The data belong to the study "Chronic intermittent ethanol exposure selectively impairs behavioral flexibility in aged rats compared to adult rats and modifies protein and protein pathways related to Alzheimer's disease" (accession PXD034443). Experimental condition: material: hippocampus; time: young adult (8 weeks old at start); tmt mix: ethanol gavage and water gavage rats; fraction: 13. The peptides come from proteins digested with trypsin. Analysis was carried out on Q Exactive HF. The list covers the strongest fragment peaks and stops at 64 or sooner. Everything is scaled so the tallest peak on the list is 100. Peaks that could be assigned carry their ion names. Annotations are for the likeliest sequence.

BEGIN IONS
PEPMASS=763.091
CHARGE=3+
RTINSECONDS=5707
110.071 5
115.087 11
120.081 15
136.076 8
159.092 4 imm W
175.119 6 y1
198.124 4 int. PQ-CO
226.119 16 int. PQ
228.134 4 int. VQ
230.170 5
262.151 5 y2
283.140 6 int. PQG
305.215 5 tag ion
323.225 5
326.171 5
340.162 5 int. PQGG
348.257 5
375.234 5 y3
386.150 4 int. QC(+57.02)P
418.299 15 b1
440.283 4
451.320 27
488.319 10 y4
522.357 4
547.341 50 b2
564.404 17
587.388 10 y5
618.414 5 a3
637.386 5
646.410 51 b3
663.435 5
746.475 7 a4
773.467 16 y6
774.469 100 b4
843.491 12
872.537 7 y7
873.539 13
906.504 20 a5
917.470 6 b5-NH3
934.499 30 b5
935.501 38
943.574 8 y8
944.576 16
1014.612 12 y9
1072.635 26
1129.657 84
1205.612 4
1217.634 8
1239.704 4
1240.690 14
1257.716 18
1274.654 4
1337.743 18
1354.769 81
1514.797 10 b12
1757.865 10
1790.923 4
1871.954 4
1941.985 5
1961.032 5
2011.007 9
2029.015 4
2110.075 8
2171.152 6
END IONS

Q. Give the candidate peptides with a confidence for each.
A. (+304.21)-LEVQC(+57.02)PQGGAAVWVLLSR
Chance of being right: 99%
Next best: n/a

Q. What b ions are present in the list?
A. b1, b2, b3, b4, b5 and b12.

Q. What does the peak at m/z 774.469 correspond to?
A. The peak at m/z 774.469 is the ion b4, which here means the first 4 residues (LEVQ), charge 1+.